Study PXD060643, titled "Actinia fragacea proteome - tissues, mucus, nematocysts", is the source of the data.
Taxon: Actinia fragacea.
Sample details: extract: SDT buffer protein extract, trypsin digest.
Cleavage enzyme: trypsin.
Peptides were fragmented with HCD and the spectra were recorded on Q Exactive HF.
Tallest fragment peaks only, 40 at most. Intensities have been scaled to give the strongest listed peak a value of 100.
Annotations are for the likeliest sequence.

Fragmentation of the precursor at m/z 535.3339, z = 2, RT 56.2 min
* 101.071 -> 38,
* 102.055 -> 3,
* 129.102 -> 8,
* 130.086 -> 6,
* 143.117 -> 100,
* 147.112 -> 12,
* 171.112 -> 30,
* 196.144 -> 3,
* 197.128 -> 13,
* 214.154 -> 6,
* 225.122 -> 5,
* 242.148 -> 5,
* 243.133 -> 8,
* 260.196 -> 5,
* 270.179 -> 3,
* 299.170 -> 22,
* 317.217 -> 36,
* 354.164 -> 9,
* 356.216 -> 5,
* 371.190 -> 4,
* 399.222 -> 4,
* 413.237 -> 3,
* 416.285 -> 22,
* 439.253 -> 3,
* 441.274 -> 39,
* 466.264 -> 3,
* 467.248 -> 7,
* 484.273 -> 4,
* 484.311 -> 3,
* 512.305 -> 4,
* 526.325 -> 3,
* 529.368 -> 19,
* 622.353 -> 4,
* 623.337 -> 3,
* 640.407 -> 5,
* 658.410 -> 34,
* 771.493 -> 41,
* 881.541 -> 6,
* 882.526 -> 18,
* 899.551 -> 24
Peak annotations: [(147.112, "y_1"), (260.196, "y_2"), (317.217, "y_3"), (416.285, "y_4"), (529.368, "y_5"), (658.410, "y_6"), (771.493, "y_7"), (899.551, "y_8"), (171.112, "b_2"), (299.170, "b_3"), (129.102, "y_1-H2O"), (130.086, "y_1-NH3"), (881.541, "y_8-H2O"), (882.526, "y_8-NH3"), (441.274, "y_8-H2O²⁺"), (143.117, "a_2"), (526.325, "p-H2O²⁺"), (214.154, "int IQ-CO"), (225.122, "int IE-H2O"), (242.148, "int IQ"), (243.133, "int IE"), (270.179, "int LVG"), (356.216, "int IEL"), (371.190, "int QIE"), (399.222, "int ELVG"), (484.273, "int IQIE"), (101.071, "Imm-Q"), (102.055, "Imm-E")]
Top hit: GIQIELVGLK
Est. probability: 0.99
Alternative assignments: none in contention
Modifications: none | Elemental formula: C49H88N12O14 | Monoisotopic mass: 1068.6543 Da | Error: -1.0 ppm | Matched intensity: 90% | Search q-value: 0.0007 | Protein match: Uncharacterized protein LOC116300823 (LOC116300823, A0A6P8IFX5) | Protein positions: 255-264 | Measured neutral mass: 1068.653 Da